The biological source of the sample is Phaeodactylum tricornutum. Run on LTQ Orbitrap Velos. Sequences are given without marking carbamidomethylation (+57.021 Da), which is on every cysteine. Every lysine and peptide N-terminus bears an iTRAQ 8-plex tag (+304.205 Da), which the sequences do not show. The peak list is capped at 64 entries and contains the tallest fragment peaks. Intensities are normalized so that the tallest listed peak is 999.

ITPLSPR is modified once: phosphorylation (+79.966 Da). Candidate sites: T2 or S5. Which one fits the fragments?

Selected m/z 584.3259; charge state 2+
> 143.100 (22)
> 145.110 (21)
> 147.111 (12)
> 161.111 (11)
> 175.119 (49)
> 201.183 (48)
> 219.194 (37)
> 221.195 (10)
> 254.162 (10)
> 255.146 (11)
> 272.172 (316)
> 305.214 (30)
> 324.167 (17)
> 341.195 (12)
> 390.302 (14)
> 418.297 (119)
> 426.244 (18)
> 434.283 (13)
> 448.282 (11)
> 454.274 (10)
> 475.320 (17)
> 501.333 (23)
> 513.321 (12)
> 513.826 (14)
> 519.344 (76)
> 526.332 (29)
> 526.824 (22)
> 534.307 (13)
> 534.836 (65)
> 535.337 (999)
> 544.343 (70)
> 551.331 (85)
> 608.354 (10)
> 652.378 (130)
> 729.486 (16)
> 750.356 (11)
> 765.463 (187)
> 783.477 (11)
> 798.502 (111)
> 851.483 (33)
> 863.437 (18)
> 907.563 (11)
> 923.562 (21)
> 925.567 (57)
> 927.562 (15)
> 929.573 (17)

Agreement with b2 at 519.344 and b4 at 729.486 is found for S5 but not for T2. The site of modification is S5; the peptide is ITPLS[Phospho]PR.

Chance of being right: 99%
Ion assignments: 175.119 -> y1; 254.162 -> y2-H2O; 255.146 -> y2-NH3; 272.172 -> y2; 305.214 -> whole tag; 341.195 -> y3-H3PO4; 390.302 -> a1; 418.297 -> b1; 454.274 -> y4-H3PO4; 501.333 -> b2-H2O; 519.344 -> b2; 535.337 -> prec-H3PO4++; 551.331 -> y5-H3PO4; 652.378 -> y6-H3PO4; 729.486 -> b4; 750.356 -> y6; 798.502 -> b5-H3PO4